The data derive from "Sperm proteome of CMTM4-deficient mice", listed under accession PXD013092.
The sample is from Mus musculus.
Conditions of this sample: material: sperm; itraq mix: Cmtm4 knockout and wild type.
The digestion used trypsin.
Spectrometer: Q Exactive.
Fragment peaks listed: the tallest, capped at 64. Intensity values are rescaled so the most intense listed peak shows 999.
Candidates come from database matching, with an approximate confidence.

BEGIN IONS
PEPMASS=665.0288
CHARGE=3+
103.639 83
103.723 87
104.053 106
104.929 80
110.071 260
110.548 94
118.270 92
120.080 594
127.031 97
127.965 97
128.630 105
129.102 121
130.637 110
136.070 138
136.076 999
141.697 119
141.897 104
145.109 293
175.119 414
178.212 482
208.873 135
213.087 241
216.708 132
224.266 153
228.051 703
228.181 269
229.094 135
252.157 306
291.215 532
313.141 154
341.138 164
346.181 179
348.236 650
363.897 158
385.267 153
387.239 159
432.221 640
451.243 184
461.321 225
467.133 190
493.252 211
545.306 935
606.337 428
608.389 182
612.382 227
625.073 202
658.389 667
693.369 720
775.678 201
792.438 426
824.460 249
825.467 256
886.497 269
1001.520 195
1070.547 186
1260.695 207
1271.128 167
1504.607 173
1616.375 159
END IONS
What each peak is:
y1 +R	175.119
y3 +GN	346.181
y4 +F	493.252
y5 +L	606.337
y6 +S	693.369
y7 +V	792.438
b3 +[iTRAQ4plex]-ATD	432.221
b4 +L	545.306
b5 +L	658.389
b7 +LD	886.497
b8 +D	1001.520
b9-H2O	1070.547
Imm-F	120.080
tag ion	145.109
What it could be:
1) [iTRAQ4plex]-ATDLLLDDSLVSLFGNR [0.99]
Molecular formula: C85[13C]3H145N22[15N]O29
Calculated mass: 1992.0650 Da
Explained intensity: 38%
Bonds covered: 11 of 16
Protein: Peroxiredoxin-5, mitochondrial (Prdx5, P99029)